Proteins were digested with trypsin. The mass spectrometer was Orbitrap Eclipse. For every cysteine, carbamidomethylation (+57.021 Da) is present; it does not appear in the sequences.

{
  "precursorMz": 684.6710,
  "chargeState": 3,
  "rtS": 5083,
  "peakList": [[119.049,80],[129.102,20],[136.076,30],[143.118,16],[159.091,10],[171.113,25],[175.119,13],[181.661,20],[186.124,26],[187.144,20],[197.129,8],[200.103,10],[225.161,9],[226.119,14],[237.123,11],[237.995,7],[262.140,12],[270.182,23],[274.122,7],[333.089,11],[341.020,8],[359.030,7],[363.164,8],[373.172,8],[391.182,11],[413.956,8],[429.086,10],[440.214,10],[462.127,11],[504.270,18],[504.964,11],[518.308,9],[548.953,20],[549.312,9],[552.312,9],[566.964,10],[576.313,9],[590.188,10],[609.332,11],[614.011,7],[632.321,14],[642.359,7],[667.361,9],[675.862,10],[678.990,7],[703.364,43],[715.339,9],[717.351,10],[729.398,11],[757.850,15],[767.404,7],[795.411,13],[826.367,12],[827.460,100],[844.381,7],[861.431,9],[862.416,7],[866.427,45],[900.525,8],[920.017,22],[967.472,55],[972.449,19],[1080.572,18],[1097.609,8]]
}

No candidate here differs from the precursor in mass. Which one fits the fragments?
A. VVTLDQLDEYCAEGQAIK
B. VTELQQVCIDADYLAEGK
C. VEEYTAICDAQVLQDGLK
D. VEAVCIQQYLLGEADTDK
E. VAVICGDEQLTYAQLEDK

E = VAVICGDEQLTYAQLEDK. The b and y ion matches total 0 for A, 1 for B, 1 for C, 1 for D and 13 for E.

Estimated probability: 0.99
What each peak is: y2 262.140, y3 391.182, y4 504.270, y5 632.321, y6 703.364, y7 866.427, y8 967.472, y9 1080.572, b2 171.113, b3 270.182, b7 715.339, b8 844.381, b9 972.449, y1-H2O 129.102, y3-H2O 373.172, b8-H2O 826.367, a2 143.118, p-NH3+++ 678.990, internal CGD 333.089, internal YAQ 363.164, internal CGDE 462.127, immonium Y 136.076